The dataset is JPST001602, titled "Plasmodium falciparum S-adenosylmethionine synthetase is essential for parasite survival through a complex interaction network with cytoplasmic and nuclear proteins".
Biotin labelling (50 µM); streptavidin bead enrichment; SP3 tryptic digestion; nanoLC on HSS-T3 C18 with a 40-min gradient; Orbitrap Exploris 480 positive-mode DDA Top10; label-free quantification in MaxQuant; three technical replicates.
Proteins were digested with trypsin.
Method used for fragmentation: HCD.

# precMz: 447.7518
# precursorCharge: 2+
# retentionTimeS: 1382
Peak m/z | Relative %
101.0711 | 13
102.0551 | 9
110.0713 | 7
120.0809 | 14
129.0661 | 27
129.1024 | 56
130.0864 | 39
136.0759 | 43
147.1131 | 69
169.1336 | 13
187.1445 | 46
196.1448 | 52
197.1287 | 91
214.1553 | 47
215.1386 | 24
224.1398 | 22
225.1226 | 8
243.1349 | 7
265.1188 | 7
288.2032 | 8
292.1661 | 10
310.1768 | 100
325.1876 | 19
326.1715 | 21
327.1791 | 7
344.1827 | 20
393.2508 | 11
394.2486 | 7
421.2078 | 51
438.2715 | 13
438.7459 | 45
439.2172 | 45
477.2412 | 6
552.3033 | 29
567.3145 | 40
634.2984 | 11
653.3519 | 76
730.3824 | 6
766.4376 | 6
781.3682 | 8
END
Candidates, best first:
1. QLTYLEK (60%)
2. QLTLYEK (30%)
Two adjacent residues could be the other way round.
Peak annotations, taking the likeliest candidate: a1 101.0711, immonium E 102.0551, y1-H2O 129.1024, y1-NH3 130.0864, immonium Y 136.0759, y1 147.1131, a2 214.1553, b2-H2O 224.1398, b2-NH3 225.1226, b3-H2O 325.1876, b3-NH3 326.1715, y5++ 327.1791, precursor-H2O++ 438.7459, y4 552.3033, y5 653.3519, b6-H2O 730.3824, y6 766.4376